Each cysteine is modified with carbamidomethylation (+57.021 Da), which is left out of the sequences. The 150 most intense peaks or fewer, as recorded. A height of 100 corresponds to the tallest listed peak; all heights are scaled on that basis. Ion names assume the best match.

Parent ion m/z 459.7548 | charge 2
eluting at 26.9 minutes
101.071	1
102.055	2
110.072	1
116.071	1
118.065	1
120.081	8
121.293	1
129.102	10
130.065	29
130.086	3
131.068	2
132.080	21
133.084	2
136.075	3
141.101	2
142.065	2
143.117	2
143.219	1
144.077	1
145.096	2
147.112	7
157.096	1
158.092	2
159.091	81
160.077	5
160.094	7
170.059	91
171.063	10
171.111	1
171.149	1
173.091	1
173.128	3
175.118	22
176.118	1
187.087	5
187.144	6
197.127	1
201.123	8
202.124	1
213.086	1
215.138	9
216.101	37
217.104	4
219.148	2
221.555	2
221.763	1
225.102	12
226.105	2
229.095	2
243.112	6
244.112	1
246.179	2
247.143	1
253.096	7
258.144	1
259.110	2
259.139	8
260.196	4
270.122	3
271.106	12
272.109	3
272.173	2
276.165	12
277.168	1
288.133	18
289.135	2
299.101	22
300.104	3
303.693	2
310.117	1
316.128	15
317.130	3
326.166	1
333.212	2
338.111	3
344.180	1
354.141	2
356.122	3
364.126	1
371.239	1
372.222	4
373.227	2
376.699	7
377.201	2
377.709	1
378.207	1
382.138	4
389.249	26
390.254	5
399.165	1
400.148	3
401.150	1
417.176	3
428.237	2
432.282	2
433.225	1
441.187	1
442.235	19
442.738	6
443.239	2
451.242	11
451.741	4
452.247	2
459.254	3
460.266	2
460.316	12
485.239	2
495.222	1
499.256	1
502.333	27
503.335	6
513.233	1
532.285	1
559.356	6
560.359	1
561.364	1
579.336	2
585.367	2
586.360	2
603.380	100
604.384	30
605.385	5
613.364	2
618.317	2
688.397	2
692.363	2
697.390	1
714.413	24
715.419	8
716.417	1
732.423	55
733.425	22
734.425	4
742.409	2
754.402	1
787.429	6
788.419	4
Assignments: y_1 175.118; y_2 276.165; y_3 389.249; y_4 502.333; y_5 603.380; y_6 732.423; b_2 316.128; b_3 417.176; y_1-NH3 158.092; y_2-NH3 259.139; y_3-H2O 371.239; y_3-NH3 372.222; y_5-H2O 585.367; y_6-H2O 714.413; b_3-H2O 399.165; a_2 288.133; parent-NH3 2+ 451.242; internal-TI-CO 187.144; internal-TI-H2O 197.127; internal-TI 215.138; internal-ETI 344.180; imm. E 102.055; imm. W 159.091; imm. W isotope 160.094; y_2 isotope 277.168; a_2 isotope 289.135; b_2 isotope 317.130; y_3-NH3 isotope 373.227; y_3 isotope 390.254; parent-NH3 2+ isotope 451.741; parent-NH3 2+ 2nd isotope 452.247; y_4 isotope 503.335; y_5 isotope 604.384; y_5 2nd isotope 605.385; y_6-H2O isotope 715.419; y_6-H2O 2nd isotope 716.417; y_6 isotope 733.425; y_6 2nd isotope 734.425
Putative IDs: {"WETIITR": "near certain"}
Formula: C42H67N11O12; Intensity explained: 53%; Cleavages seen: 6 of 6; Precursor neutral mass: 917.495 Da

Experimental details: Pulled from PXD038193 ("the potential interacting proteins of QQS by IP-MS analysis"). Organism of origin: Arabidopsis thaliana. Sample details: material: anthers; time: flower stage 12-15; genotype: QQS overexpression (35S:QQS-Flag); extract: anti-FLAG immunoprecipitation. enzyme=trypsin. Tandem mass spectra were obtained on LTQ by means of HCD fragmentation.